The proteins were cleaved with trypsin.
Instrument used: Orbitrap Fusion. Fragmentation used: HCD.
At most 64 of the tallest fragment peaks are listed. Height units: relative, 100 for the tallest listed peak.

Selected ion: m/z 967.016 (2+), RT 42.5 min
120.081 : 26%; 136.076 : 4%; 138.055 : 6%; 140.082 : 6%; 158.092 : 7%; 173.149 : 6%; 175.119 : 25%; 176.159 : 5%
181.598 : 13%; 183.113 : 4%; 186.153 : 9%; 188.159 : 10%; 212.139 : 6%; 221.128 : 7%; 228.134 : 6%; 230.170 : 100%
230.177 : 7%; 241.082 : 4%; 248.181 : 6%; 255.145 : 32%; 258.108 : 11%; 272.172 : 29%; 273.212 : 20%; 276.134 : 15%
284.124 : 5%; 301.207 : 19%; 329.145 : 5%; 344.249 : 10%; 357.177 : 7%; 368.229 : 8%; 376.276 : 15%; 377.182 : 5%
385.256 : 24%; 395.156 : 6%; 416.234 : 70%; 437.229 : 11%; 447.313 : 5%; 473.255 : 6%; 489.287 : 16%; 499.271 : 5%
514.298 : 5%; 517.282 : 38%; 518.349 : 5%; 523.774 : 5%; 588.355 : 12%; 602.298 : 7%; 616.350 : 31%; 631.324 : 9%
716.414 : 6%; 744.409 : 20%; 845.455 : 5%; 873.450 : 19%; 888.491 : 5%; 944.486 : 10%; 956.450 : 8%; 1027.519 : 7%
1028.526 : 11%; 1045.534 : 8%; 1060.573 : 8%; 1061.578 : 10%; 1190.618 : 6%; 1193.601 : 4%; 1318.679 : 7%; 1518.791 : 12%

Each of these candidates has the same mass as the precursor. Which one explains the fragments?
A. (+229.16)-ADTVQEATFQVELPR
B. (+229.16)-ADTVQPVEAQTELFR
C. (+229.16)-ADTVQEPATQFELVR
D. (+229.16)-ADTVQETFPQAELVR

Choice A ((+229.16)-ADTVQEATFQVELPR). The counts of b and y ions that match are 14 for A, 6 for B, 8 for C and 8 for D.

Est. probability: 99%
Annotation: {"immonium F": 120.081, "y1-NH3": 158.092, "y1": 175.119, "internal VQ": 228.134, "cleaved tag": 230.170, "y2-NH3": 255.145, "internal QE": 258.108, "y2": 272.172, "a1": 273.212, "internal FQ": 276.134, "b1": 301.207, "internal QEA": 329.145, "internal VQE": 357.177, "y3-NH3": 368.229, "internal TFQ": 377.182, "y3": 385.256, "b2": 416.234, "a3": 489.287, "b3-H2O": 499.271, "y4": 514.298, "b3": 517.282, "a4": 588.355, "b4": 616.350, "a5": 716.414, "b5": 744.409, "a6": 845.455, "b6": 873.450, "y7": 888.491, "b7": 944.486, "b8-H2O": 1027.519, "b8": 1045.534, "y9": 1060.573, "y9 M+1": 1061.578}